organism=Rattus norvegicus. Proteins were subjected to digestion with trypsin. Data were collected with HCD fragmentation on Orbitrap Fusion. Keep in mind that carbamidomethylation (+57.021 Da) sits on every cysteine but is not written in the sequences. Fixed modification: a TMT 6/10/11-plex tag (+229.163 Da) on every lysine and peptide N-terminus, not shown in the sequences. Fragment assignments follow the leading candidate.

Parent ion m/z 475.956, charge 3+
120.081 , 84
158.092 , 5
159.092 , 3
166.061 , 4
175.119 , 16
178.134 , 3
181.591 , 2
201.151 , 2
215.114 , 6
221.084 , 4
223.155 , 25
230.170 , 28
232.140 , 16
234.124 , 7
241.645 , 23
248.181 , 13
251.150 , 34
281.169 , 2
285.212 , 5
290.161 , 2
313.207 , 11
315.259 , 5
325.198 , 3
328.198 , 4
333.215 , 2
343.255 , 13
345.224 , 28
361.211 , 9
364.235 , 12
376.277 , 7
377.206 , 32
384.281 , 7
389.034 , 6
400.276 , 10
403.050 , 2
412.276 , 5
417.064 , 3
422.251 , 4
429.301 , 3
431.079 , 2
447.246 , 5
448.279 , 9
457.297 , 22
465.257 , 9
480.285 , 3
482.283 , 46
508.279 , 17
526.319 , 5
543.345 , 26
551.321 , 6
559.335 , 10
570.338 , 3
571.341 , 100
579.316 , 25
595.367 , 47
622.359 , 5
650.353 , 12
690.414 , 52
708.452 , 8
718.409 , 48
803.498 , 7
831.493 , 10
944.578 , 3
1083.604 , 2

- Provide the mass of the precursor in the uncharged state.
  1424.846 Da, found by subtracting 1.00728 from the m/z and multiplying the difference by 3.

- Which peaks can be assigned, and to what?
  175.12,y1
232.14,y2
345.22,y3
482.28,y4
241.65,y4²⁺
595.37,y5
708.45,y6
1083.60,y10
343.26,b1
400.28,b2
457.30,b3
571.34,b4
718.41,b5
831.49,b6
944.58,b7
158.09,y1-NH3
215.11,y2-NH3
328.20,y3-NH3
465.26,y4-NH3
315.26,a1
429.30,a3
543.35,a4
690.41,a5
803.50,a6
223.16,IH-CO internal
251.15,IH internal
364.24,IIH internal
120.08,imm(F)
230.17,tag ion

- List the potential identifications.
  LGGNFIIHIGR (very strong)

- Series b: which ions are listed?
  b1, b2, b3, b4, b5, b6 and b7.

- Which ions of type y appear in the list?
  y1, y2, y3, y4, y5, y6 and y10.